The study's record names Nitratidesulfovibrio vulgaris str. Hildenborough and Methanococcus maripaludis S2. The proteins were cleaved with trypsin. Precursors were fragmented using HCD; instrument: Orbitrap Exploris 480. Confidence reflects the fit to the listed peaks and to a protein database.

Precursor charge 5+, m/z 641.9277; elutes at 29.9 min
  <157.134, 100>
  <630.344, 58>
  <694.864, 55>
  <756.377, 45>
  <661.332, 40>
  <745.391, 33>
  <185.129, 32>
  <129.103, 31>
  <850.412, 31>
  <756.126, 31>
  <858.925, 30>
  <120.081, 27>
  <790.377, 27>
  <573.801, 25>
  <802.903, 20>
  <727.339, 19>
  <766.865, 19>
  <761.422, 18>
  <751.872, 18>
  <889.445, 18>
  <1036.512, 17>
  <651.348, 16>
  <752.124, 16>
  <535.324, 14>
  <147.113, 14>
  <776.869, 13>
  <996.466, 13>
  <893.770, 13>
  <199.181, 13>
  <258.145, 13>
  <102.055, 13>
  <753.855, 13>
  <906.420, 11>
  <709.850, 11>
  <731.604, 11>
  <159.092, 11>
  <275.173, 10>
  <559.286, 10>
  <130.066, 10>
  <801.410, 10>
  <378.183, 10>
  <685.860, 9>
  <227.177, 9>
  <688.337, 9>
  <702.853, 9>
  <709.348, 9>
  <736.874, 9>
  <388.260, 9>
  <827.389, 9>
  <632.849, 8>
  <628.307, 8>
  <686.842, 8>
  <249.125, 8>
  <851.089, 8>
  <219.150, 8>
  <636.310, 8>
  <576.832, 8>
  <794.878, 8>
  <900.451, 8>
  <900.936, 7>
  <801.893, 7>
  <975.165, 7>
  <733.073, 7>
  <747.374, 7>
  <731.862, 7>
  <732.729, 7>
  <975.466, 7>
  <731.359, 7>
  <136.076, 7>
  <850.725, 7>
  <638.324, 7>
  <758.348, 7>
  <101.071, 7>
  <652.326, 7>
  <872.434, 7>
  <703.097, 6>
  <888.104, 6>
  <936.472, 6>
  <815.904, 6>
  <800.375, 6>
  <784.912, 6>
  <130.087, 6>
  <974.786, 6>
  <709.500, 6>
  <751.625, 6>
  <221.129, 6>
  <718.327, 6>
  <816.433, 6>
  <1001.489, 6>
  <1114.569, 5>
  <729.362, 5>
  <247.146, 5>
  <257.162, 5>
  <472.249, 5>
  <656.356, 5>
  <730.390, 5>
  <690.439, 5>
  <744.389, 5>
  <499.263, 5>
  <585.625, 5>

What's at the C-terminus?
K = lysine.

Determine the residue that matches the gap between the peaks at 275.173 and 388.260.
gap=113.087; residue=leucine or isoleucine (L/I); residue mass=113.084

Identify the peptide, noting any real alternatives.
AIVDKEFNRIDWNDTEINRDPEFLQK
Assignment confidence: 99%

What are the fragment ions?
- 157.134: a2
- 630.344: y10^2
- 694.864: y11^2
- 745.391: y12^2
- 185.129: b2
- 129.103: y1-H2O
- 850.412: b14-NH3^2
- 858.925: b14^2
- 120.081: Imm-F
- 573.801: y9^2
- 802.903: y13^2
- 761.422: y6
- 651.348: b11^2
- 535.324: y4
- 147.113: y1
- 893.770: y21^3
- 258.145: y2-NH3
- 102.055: Imm-E
- 159.092: Imm-W
- 275.173: y2
- 801.410: b13^2
- 685.860: y11-H2O^2
- 736.874: y12-NH3^2
- 388.260: y3
- 900.451: b8-NH3
- 900.936: b15-NH3^2
- 638.324: p-H2O^5
- 101.071: Imm-Q
- 936.472: y22^3
- 130.087: y1-NH3
- 257.162: y2-H2O
- 744.389: b12^2
- 499.263: int(NRID)

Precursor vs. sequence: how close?
We calculate m/z 641.9241, so the error is +5.6 ppm.

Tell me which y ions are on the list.
y1, y2, y3, y4, y6, y9, y10, y11, y12, y13, y21 and y22.

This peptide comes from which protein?
Phosphoenolpyruvate synthase (DVU_1833, Q72B07, Nitratidesulfovibrio vulgaris), residues 90 to 115.

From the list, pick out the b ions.
b2, b11, b12, b13 and b14.